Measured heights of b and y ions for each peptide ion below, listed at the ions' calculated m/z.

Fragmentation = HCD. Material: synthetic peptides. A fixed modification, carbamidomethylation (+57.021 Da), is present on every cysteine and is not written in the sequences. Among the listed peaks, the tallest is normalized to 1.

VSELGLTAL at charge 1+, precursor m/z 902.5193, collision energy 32
mz=132.102 int=0.048 = y1
mz=187.108 int=0.339 = b2
mz=203.139 int=0.242 = y2
mz=304.187 int=0.387 = y3
mz=316.150 int=1.000 = b3
mz=417.271 int=0.081 = y4
mz=429.234 int=0.419 = b4
mz=486.256 int=0.919 = b5
mz=587.376 int=0.161 = y6
mz=599.340 int=0.403 = b6
mz=700.388 int=0.306 = b7
mz=771.425 int=0.758 = b8

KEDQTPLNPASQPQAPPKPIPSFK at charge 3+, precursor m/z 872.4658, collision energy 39
mz=147.113 int=0.160 = y1
mz=258.145 int=0.060 = b2
mz=294.181 int=0.250 = y2
mz=301.643 int=0.020 = b5++
mz=350.169 int=0.090 = b6++
mz=373.172 int=0.080 = b3
mz=381.213 int=0.160 = y3
mz=463.733 int=0.050 = b8++
mz=478.266 int=1.000 = y4
mz=501.230 int=0.050 = b4
mz=505.805 int=0.080 = y9++
mz=512.259 int=0.040 = b9++
mz=591.350 int=0.020 = y5
mz=602.278 int=0.230 = b5
mz=688.403 int=0.450 = y6
mz=803.397 int=0.020 = b15++
mz=812.415 int=0.170 = b7
mz=816.498 int=0.080 = y7
mz=913.551 int=0.160 = y8
mz=926.458 int=0.380 = b8
mz=1010.603 int=0.610 = y9
mz=1081.641 int=0.090 = y10
mz=1094.548 int=0.030 = b10
mz=1181.580 int=0.020 = b11
mz=1306.752 int=0.120 = y12
mz=1309.638 int=0.020 = b12

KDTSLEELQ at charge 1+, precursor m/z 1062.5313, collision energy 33
mz=147.076 int=0.190 = y1
mz=244.129 int=0.410 = b2
mz=260.160 int=0.160 = y2
mz=345.177 int=0.230 = b3
mz=389.203 int=0.080 = y3
mz=432.209 int=0.170 = b4
mz=518.246 int=0.050 = y4
mz=545.293 int=0.460 = b5
mz=631.330 int=0.020 = y5
mz=674.336 int=0.640 = b6
mz=803.378 int=1.000 = b7
mz=819.409 int=0.030 = y7
mz=916.462 int=0.940 = b8

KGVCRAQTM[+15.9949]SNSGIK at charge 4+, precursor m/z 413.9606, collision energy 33
mz=147.113 int=0.894 = y1
mz=186.124 int=0.043 = b2
mz=202.629 int=0.064 = y4++
mz=260.197 int=0.213 = y2
mz=267.478 int=0.043 = b7+++
mz=285.192 int=0.064 = b3
mz=301.166 int=0.128 = b5++
mz=317.218 int=0.447 = y3
mz=336.684 int=0.298 = b6++
mz=350.172 int=0.043 = b9+++
mz=400.713 int=0.617 = b7++
mz=404.250 int=0.872 = y4
mz=451.237 int=1.000 = b8++
mz=518.293 int=0.213 = y5
mz=524.755 int=0.213 = b9++
mz=568.271 int=0.064 = b10++
mz=605.325 int=0.404 = y6
mz=625.292 int=0.085 = b11++
mz=800.420 int=0.043 = b7

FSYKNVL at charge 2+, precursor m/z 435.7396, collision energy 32
mz=132.102 int=1.000 = y1
mz=231.170 int=0.130 = y2
mz=235.108 int=0.540 = b2
mz=320.658 int=0.040 = b5++
mz=345.213 int=0.070 = y3
mz=473.308 int=0.540 = y4
mz=526.266 int=0.180 = b4
mz=636.372 int=0.300 = y5
mz=640.309 int=0.870 = b5
mz=723.404 int=0.350 = y6
mz=739.377 int=0.290 = b6

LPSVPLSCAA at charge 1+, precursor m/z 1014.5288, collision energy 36
mz=161.092 int=0.040 = y2
mz=211.144 int=0.810 = b2
mz=298.176 int=1.000 = b3
mz=321.123 int=0.190 = y3
mz=397.245 int=0.140 = b4
mz=408.155 int=0.160 = y4
mz=494.297 int=0.050 = b5
mz=618.292 int=0.440 = y6
mz=717.360 int=0.040 = y7

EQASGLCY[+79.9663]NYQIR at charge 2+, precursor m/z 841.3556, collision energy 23
mz=175.119 int=0.250 = y1
mz=258.108 int=0.200 = b2
mz=288.203 int=0.230 = y2
mz=329.146 int=0.200 = b3
mz=416.262 int=0.220 = y3
mz=473.199 int=0.040 = b5
mz=548.718 int=0.110 = y7++
mz=579.325 int=0.190 = y4
mz=586.283 int=0.060 = b6
mz=605.260 int=0.110 = y8++
mz=633.771 int=0.170 = y9++
mz=677.286 int=0.400 = y10++
mz=693.368 int=0.160 = y5
mz=712.805 int=0.670 = y11++
mz=936.398 int=0.370 = y6
mz=1096.428 int=1.000 = y7
mz=1209.512 int=0.170 = y8
mz=1266.534 int=0.630 = y9
mz=1353.566 int=0.460 = y10
mz=1424.603 int=0.290 = y11

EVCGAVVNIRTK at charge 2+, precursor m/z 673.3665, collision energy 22
mz=147.113 int=0.020 = y1
mz=229.118 int=0.100 = b2
mz=248.160 int=0.050 = y2
mz=389.149 int=0.120 = b3
mz=404.262 int=0.120 = y3
mz=446.170 int=0.020 = b4
mz=479.296 int=0.020 = y9++
mz=517.208 int=0.150 = b5
mz=517.346 int=0.060 = y4
mz=559.311 int=1.000 = y10++
mz=608.845 int=0.130 = y11++
mz=616.276 int=0.160 = b6
mz=631.389 int=0.260 = y5
mz=715.344 int=0.080 = b7
mz=730.457 int=0.380 = y6
mz=829.525 int=0.240 = y7
mz=900.562 int=0.060 = y8
mz=942.471 int=0.030 = b9
mz=957.584 int=0.220 = y9
mz=1098.572 int=0.030 = b10
mz=1117.615 int=0.140 = y10
mz=1199.620 int=0.020 = b11

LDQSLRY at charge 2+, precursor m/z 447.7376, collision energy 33
mz=182.081 int=0.130 = y1
mz=229.118 int=0.200 = b2
mz=338.182 int=0.140 = y2
mz=357.177 int=0.020 = b3
mz=451.266 int=0.130 = y3
mz=538.298 int=0.480 = y4
mz=666.357 int=0.860 = y5
mz=781.384 int=1.000 = y6

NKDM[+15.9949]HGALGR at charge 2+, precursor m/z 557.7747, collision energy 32
mz=175.119 int=0.346 = y1
mz=232.140 int=0.269 = y2
mz=243.145 int=0.289 = b2
mz=305.675 int=0.115 = y6++
mz=345.224 int=0.173 = y3
mz=358.172 int=0.442 = b3
mz=379.192 int=0.154 = y7++
mz=416.262 int=0.173 = y4
mz=436.706 int=0.269 = y8++
mz=442.208 int=0.077 = b8++
mz=473.283 int=1.000 = y5
mz=500.753 int=0.789 = y9++
mz=505.208 int=0.058 = b4
mz=610.342 int=0.885 = y6
mz=642.266 int=0.096 = b5
mz=757.377 int=0.539 = y7
mz=770.325 int=0.077 = b7
mz=872.404 int=0.923 = y8
mz=883.409 int=0.077 = b8